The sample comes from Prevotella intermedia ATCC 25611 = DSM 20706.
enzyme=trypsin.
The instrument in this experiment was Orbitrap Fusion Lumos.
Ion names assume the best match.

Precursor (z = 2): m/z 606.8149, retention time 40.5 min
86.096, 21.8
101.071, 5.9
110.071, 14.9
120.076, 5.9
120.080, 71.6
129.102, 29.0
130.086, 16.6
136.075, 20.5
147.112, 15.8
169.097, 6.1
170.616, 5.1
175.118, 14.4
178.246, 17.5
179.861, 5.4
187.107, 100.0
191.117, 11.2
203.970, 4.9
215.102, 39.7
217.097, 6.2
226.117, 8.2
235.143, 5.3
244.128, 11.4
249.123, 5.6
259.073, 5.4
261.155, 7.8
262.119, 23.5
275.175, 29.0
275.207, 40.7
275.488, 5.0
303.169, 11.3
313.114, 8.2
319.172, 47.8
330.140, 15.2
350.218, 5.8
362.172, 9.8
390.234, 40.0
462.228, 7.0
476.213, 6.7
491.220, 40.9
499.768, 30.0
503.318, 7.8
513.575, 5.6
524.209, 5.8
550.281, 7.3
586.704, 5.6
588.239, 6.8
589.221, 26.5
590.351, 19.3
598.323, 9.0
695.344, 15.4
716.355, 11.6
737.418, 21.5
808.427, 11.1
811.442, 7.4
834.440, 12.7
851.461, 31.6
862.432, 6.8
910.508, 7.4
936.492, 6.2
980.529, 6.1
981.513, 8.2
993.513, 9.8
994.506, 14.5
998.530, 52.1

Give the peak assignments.
m/z 187.107: a2
m/z 120.080: F immonium
m/z 998.530: y8
m/z 275.207: y2
m/z 390.234: y3
m/z 215.102: b2
m/z 851.461: y7
m/z 499.768: y8(2+)
m/z 129.102: y1-H2O
m/z 262.119: int FN
m/z 86.096: L/I immonium
m/z 737.418: y6
m/z 590.351: y5
m/z 130.086: y1-NH3
m/z 147.112: y1
m/z 834.440: y7-NH3
m/z 244.128: int DK
m/z 362.172: b3
m/z 503.318: y4
m/z 476.213: b4

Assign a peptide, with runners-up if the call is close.
DVFNFSIDKK 99%

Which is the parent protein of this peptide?
Collagen-binding protein (CTM59_07525, A0A2M8TJ92), residues 392 to 401 (other genes whose proteins hold it: 13).

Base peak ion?
The annotation at m/z 187.107 is a2, which stands for the first 2 residues (DV), charge 1+, minus CO.

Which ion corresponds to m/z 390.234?
Ion y3 is the peak at m/z 390.234: the last 3 residues (DKK), charge 1+.